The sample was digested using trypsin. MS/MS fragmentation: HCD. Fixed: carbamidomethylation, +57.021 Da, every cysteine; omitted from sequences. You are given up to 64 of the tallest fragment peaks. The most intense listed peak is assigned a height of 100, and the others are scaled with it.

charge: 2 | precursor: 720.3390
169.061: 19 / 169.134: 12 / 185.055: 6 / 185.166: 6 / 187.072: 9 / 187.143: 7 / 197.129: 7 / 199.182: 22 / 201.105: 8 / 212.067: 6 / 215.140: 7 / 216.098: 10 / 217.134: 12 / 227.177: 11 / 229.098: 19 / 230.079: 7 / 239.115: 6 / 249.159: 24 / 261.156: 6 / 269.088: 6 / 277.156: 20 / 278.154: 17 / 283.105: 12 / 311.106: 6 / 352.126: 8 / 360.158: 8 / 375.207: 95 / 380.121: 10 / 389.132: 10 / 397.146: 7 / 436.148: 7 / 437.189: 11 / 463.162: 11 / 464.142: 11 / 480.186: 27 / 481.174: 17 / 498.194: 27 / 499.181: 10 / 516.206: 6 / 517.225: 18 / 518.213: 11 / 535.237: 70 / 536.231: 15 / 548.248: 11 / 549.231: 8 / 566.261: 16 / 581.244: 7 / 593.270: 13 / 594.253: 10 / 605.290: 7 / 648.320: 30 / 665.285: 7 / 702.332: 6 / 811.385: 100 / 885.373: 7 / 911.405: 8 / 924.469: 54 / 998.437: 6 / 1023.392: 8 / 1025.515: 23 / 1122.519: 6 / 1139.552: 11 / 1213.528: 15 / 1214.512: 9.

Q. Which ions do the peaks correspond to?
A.
  278.154 y2
  375.207 y3
  535.237 y4
  648.320 y5
  811.385 y6
  924.469 y7
  1025.515 y8
  1139.552 y9
  187.072 b2
  516.206 b5
  517.225 y4-H2O
  518.213 y4-NH3
  169.061 b2-H2O
  283.105 b3-H2O
  397.146 b4-H2O
  498.194 b5-H2O
  499.181 b5-NH3
  187.143 int. TI-CO
  197.129 int. TI-H2O
  215.140 int. TI
  216.098 int. NT
  249.159 int. IY-CO
  277.156 int. IY
  389.132 int. CPM
  437.189 int. YIC

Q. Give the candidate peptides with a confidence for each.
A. EGNNTIYICPMK
Match probability: 99%

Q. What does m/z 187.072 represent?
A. The ion b2 gives the peak at m/z 187.072; it corresponds to the first 2 residues (EG), charge 1+.

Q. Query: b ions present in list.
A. b2 and b5.

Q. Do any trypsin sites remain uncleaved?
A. Zero.